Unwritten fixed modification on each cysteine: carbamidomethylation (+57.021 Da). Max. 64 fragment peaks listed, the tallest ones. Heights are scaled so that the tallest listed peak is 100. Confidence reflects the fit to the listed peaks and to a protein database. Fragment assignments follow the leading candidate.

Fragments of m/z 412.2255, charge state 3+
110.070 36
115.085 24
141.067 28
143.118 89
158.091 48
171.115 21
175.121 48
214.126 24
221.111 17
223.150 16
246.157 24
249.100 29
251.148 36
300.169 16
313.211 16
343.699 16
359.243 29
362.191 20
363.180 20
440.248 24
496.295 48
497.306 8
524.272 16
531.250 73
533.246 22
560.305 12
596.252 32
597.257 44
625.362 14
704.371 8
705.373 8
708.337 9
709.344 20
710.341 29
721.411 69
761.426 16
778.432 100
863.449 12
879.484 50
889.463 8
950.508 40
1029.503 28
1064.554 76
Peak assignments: 175.121 (y1), 246.157 (y2), 359.243 (y3), 496.295 (y4), 721.411 (y6), 778.432 (y7), 879.484 (y8), 440.248 (y8++), 950.508 (y9), 1064.554 (y10), 171.115 (b2), 158.091 (y1-NH3), 704.371 (y6-NH3), 761.426 (y7-NH3), 524.272 (y10-NH3++), 143.118 (a2), 251.148 (internal HL), 363.180 (internal PQH), 110.070 (Imm-H), 497.306 (y4 13C)
Best candidate: AVNATGPQHLAR
Confidence in the match: 99%
Lower-ranked matches: none in contention
PTMs: none | Calculated mass: 1233.6578 Da | Precursor error: -2.5 ppm | Intensity explained: 61% | Cleavages seen: 9 of 11 | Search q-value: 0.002 | Measured neutral mass: 1233.655 Da | Cleavage: one end was not made by the enzyme | Residues the ladder does not order: A1-V2, P7-Q8

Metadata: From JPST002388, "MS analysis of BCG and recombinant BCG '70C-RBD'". The study checks expression of a recombinant fusion protein (MPB70 C-terminal region with the SARS-CoV-2 spike receptor-binding domain) in Mycobacterium bovis BCG. Culture filtrate and cell lysate of parental BCG and recombinant BCG 70C-RBD were separated by SDS-PAGE, and bands near 40 and 60 kDa were analysed by LC-MS/MS. The sample: organism: Mycobacterium bovis BCG; medium: Sauton medium; extract: SDS-PAGE gel band, in-gel trypsin digest. The digestion used trypsin. The instrument in this experiment was TripleTOF 5600.